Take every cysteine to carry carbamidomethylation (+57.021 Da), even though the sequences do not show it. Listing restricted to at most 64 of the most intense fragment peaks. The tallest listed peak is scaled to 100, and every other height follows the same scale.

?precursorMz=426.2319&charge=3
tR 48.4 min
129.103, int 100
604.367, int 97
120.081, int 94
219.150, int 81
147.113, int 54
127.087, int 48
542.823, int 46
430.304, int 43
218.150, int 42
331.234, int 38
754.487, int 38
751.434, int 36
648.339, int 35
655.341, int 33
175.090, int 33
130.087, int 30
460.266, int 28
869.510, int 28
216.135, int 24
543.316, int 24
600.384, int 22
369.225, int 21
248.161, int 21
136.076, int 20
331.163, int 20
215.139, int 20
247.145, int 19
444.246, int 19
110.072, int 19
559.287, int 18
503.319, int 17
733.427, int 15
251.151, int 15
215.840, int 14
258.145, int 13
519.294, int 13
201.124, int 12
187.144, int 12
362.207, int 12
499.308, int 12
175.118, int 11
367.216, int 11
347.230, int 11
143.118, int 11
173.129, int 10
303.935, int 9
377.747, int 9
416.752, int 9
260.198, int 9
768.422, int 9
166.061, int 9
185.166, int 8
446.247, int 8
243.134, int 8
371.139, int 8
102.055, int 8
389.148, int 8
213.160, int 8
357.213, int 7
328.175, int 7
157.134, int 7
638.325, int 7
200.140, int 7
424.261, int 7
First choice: LEDPDGKVLYK (medium); or TCREALDVLAK with an M+1 precursor (very low)
Interpreted peaks (best match):
129.103, int 100 = y1-H2O
604.367, int 97 = none
120.081, int 94 = none
219.150, int 81 = none
147.113, int 54 = y1
127.087, int 48 = none
542.823, int 46 = none
430.304, int 43 = none
218.150, int 42 = none
331.234, int 38 = none
754.487, int 38 = none
751.434, int 36 = none
648.339, int 35 = none
655.341, int 33 = none
175.090, int 33 = none
130.087, int 30 = y1-NH3
460.266, int 28 = y8++
869.510, int 28 = none
216.135, int 24 = none
543.316, int 24 = none
600.384, int 22 = none
369.225, int 21 = none
248.161, int 21 = none
136.076, int 20 = imm Y
331.163, int 20 = none
215.139, int 20 = a2
247.145, int 19 = none
444.246, int 19 = none
110.072, int 19 = none
559.287, int 18 = none
503.319, int 17 = none
733.427, int 15 = none
251.151, int 15 = none
215.840, int 14 = none
258.145, int 13 = none
519.294, int 13 = none
201.124, int 12 = none
187.144, int 12 = none
362.207, int 12 = none
499.308, int 12 = none
175.118, int 11 = none
367.216, int 11 = none
347.230, int 11 = none
143.118, int 11 = none
173.129, int 10 = none
303.935, int 9 = none
377.747, int 9 = none
416.752, int 9 = none
260.198, int 9 = none
768.422, int 9 = none
166.061, int 9 = none
185.166, int 8 = none
446.247, int 8 = none
243.134, int 8 = b2
371.139, int 8 = none
102.055, int 8 = imm E
389.148, int 8 = none
213.160, int 8 = none
357.213, int 7 = none
328.175, int 7 = none
157.134, int 7 = none
638.325, int 7 = none
200.140, int 7 = none
424.261, int 7 = none

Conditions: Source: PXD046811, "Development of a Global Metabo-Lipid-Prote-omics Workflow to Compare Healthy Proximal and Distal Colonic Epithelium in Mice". The biological material was derived from Mus musculus. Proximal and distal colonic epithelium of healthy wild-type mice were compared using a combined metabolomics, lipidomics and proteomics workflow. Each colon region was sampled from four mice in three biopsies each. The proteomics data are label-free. Conditions of this sample: genotype: wild type; health: healthy. Digest: trypsin. Mass spectrometer Q Exactive HF-X, fragmentation HCD.